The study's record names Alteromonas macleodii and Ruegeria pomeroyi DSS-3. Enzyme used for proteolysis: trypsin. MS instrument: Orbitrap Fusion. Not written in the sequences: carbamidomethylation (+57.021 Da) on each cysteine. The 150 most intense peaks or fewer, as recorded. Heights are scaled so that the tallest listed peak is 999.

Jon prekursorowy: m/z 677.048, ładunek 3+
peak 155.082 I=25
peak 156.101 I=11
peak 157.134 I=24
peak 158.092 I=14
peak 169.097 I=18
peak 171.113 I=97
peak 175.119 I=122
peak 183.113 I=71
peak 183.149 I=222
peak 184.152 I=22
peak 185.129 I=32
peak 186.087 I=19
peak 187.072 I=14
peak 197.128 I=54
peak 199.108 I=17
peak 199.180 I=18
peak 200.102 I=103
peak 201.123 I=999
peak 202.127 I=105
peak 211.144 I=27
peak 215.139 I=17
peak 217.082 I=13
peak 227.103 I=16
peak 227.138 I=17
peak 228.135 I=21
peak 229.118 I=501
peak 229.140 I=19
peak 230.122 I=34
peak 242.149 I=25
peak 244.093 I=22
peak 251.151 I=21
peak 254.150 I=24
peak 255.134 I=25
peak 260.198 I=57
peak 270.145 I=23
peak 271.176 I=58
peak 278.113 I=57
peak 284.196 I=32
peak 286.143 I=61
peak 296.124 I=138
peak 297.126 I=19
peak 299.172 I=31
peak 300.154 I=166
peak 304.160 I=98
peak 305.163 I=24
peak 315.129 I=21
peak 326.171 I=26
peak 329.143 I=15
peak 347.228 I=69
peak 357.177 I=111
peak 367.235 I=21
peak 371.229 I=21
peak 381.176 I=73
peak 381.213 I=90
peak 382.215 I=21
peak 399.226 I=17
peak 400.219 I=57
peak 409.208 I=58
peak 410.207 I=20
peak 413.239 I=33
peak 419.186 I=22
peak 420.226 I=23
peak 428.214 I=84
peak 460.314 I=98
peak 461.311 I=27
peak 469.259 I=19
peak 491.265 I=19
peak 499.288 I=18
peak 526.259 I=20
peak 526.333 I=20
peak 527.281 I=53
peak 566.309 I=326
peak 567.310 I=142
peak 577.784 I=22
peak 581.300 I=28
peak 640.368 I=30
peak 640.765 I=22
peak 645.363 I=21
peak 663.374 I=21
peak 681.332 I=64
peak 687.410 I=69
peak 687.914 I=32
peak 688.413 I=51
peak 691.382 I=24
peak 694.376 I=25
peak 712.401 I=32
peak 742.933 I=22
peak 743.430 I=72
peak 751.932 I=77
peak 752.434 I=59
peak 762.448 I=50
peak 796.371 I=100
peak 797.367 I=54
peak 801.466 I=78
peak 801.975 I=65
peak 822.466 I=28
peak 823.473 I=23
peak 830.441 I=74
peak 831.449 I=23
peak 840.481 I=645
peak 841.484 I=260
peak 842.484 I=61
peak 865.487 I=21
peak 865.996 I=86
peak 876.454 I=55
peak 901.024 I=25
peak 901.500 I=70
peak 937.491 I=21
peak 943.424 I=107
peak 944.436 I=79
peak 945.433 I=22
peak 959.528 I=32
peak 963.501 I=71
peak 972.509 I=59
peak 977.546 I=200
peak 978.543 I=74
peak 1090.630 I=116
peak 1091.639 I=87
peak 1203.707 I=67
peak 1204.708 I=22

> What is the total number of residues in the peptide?
20 residues.

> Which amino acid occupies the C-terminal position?
K (lysine).

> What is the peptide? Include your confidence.
DLAGAVEGLIIHPPADISLK (99%)

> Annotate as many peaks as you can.
157.13 = int(LA-CO); 169.10 = int(PA); 171.11 = int(AV); 185.13 = int(LA); 187.07 = int(EG); 200.10 = int(AGA); 201.12 = a2; 202.13 = a2 M+1; 228.14 = int(GAV); 229.12 = b2; 230.12 = b2 M+1; 242.15 = int(LAG); 251.15 = int(IH); 260.20 = y2; 284.20 = int(GLI); 299.17 = int(AGAV); 300.15 = b3; 347.23 = y3; 357.18 = b4; 381.18 = int(PPAD); 399.23 = int(VEGL); 400.22 = a5; 413.24 = int(EGLI); 428.21 = b5; 460.31 = y4; 499.29 = a6; 527.28 = b6; 687.41 = y13++; 687.91 = y13++ M+1; 688.41 = y13++ M+2; 742.93 = y14-H2O++; 743.43 = y7; 751.93 = y14++; 752.43 = y14++ M+1; 801.47 = y15++; 801.98 = y15++ M+1; 822.47 = y8-H2O; 823.47 = y8-H2O M+1; 840.48 = y8; 841.48 = y8 M+1; 842.48 = y8 M+2; 865.49 = y17++; 901.02 = y18++; 959.53 = y9-H2O; 977.55 = y9; 978.54 = y9 M+1; 1090.63 = y10; 1091.64 = y10 M+1; 1203.71 = y11; 1204.71 = y11 M+1

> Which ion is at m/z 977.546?
mz=977.546; ion=y9; description=the last 9 residues (HPPADISLK), charge 1+

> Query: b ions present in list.
b2, b3, b4, b5 and b6.